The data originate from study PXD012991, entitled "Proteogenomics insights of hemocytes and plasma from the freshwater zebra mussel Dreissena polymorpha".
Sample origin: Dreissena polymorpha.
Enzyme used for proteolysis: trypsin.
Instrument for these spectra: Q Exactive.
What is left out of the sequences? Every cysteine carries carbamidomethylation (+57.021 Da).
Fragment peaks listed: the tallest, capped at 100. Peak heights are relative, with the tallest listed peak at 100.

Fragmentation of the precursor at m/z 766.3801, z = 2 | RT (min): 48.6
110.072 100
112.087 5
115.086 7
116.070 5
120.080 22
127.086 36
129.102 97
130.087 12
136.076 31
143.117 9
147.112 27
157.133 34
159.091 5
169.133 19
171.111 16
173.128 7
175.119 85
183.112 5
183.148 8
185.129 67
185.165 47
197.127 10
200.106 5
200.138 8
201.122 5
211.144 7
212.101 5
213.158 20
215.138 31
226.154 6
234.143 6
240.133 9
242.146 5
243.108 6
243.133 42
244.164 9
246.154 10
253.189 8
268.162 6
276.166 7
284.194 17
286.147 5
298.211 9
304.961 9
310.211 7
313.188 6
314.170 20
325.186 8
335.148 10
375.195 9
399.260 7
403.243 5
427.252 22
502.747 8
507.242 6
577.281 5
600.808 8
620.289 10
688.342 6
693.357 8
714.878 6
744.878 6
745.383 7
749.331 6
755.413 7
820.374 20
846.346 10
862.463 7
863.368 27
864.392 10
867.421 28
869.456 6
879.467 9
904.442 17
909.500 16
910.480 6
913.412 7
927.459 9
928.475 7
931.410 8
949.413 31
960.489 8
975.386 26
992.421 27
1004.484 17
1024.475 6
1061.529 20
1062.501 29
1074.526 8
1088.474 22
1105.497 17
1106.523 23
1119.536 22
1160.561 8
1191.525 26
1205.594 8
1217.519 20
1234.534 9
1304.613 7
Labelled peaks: y1 at 175.119 | b2 at 185.129 | a2 at 157.133 | y6 at 863.368 | y7 at 992.421 | y7-NH3 at 975.386 | b4 at 427.252 | y8-NH3 at 1088.474 | y9-NH3 at 1217.519 | int(AIE) at 314.170 | y8 at 1105.497 | y4 at 620.289 | y6-NH3 at 846.346 | y2 at 335.148 | y9 at 1234.534 | b3 at 298.211 | a4 at 399.260 | y5 at 749.331 | imm(R-NH3) at 112.087
Rank 1: LAIEIENENK(carb)CR, probable
Molecular formula: C62H106N20O23S; Mass error: -0.3 ppm; From protein: RRM domain-containing protein (DPMN_105258, A0A9D4H975); Position in protein: 205-216; Organism: Dreissena polymorpha; Neutral mass: 1530.746 Da